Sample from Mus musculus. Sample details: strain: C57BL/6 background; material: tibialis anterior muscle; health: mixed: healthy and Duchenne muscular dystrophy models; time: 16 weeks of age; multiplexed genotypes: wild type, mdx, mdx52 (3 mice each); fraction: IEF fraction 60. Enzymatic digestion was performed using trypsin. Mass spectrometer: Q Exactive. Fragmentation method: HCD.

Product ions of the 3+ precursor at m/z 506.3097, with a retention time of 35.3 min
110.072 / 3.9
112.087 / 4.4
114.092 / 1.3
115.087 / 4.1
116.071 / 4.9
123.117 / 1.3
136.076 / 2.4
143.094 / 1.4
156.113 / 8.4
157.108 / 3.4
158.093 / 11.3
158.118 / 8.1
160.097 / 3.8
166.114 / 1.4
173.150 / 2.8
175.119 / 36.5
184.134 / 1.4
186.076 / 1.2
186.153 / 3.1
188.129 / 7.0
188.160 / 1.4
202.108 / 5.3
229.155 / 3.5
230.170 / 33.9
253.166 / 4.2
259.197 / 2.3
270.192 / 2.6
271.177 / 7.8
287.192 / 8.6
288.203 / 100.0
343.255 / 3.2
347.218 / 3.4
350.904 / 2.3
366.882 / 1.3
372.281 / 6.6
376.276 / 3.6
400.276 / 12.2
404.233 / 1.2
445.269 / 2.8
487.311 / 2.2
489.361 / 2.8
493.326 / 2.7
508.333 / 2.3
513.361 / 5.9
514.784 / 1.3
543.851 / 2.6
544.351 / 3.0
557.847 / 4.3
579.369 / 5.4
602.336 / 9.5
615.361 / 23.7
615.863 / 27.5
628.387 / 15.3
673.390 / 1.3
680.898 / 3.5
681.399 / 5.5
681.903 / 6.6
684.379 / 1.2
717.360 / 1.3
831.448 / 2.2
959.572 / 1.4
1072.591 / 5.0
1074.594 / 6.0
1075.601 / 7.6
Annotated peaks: 175.119 = y1; 288.203 = y2; 445.269 = y5(2+); 615.863 = y8(2+); 287.192 = b1; 400.276 = b2; 513.361 = b3; 628.387 = b4; 493.326 = b5(2+); 557.847 = b6(2+); 615.361 = b7(2+); 157.108 = y1-H2O; 158.093 = y1-NH3; 270.192 = y2-H2O; 271.177 = y2-NH3; 259.197 = a1; 372.281 = a2; 487.311 = int. K(tmt)E; 602.336 = int. DK(tmt)E; 717.360 = int. DK(tmt)ED; 112.087 = immonium R-NH3; 230.170 = tag ion
Putative IDs:
#1 (tmt)-GIIDK(tmt)EDLR (prob. 0.99)
Formula: C61[13C]8H119N15[15N]2O20 | Precursor error: +3.1 ppm | Explained intensity: 69% | Bond coverage: 8 of 8 | Peptide ends: one end was not made by the enzyme | Order taken from the database: none